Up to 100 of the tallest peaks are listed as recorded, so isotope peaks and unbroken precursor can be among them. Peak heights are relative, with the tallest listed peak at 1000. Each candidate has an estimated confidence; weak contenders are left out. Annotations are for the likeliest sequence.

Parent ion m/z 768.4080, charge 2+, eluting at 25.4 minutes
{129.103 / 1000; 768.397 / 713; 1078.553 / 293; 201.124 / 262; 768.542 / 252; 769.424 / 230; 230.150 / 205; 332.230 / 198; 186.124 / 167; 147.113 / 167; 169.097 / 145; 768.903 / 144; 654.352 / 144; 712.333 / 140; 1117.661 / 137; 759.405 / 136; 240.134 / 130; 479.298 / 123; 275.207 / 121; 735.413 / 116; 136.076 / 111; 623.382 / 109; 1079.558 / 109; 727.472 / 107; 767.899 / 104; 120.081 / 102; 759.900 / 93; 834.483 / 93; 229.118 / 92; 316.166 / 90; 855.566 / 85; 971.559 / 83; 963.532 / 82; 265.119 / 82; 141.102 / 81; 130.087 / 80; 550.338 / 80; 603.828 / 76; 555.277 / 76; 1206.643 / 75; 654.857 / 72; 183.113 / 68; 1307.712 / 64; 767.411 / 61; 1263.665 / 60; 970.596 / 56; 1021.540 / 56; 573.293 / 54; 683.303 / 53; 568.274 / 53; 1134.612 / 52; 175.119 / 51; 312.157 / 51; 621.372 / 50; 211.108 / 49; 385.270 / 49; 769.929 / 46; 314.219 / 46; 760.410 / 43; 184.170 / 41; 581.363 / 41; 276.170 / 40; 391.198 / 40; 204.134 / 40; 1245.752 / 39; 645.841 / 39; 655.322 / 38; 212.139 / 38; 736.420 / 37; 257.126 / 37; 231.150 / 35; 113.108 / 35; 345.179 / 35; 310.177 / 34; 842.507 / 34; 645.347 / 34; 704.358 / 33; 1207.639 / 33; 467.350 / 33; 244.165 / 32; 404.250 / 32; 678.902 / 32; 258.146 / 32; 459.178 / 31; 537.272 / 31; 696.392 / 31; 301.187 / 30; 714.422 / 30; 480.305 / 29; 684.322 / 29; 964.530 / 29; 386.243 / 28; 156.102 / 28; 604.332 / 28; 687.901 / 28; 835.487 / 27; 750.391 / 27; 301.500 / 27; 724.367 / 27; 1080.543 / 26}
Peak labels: 147.113 y1, 332.230 y2, 479.298 y3, 550.338 y4, 621.372 y5, 735.413 y6, 834.483 y7, 963.532 y8, 1078.553 y9, 1206.643 y10, 603.828 y10++, 1307.712 y11, 654.352 y11++, 229.118 b2, 573.293 b5, 129.103 y1-H2O, 130.087 y1-NH3, 314.219 y2-H2O, 645.347 y11-H2O++, 645.841 y11-NH3++, 211.108 b2-H2O, 312.157 b3-H2O, 555.277 b5-H2O, 684.322 b6-H2O, 201.124 a2, 759.405 p-H2O++, 257.126 int NAA, 345.179 int TKD, 120.081 imm. F, 480.305 y3 iso1, 604.332 y10++ iso1, 654.857 y11++ iso1, 736.420 y6 iso1, 759.900 p-H2O++ iso1, 835.487 y7 iso1, 964.530 y8 iso1, 1079.558 y9 iso1, 1207.639 y10 iso1
Candidate: EVTKDEVNAAFK(cam)K
Confidence in the match: 75%
Neutral mass: 1534.801 Da

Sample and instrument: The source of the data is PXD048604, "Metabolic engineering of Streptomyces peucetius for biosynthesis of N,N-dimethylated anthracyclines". Species: Streptomyces peucetius subsp. caesius. Enzyme: trypsin. The peptide ions were fragmented by HCD; the mass spectrometer was Q Exactive HF.